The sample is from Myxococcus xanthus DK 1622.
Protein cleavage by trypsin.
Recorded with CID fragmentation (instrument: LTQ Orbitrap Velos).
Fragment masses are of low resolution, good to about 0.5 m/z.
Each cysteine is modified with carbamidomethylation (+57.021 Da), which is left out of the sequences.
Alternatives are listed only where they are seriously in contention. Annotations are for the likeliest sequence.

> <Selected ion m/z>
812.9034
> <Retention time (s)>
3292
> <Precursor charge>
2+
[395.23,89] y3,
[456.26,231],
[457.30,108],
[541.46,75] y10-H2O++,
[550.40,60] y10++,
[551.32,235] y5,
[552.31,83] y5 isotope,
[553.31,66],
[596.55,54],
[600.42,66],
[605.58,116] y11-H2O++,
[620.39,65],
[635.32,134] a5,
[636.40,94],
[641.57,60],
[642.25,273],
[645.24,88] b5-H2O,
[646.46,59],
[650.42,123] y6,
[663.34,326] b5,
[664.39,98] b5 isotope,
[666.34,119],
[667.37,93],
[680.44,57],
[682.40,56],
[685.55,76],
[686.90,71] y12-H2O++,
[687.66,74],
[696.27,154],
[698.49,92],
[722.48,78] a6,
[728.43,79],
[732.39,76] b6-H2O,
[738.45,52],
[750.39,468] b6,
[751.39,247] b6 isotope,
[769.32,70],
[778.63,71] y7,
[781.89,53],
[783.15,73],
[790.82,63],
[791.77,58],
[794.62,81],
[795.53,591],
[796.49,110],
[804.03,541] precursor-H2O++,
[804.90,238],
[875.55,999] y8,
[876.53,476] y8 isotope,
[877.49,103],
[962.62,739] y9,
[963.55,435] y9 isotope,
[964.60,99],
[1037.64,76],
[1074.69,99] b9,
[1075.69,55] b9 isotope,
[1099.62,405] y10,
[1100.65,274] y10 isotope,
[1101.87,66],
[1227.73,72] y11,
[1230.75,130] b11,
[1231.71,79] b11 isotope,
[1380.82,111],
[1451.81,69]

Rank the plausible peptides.
SFYQHSPQVGVGYR
Probability correct: 99%

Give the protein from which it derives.
Lipoprotein (MXAN_4400, Q1D450), residues 101 to 114.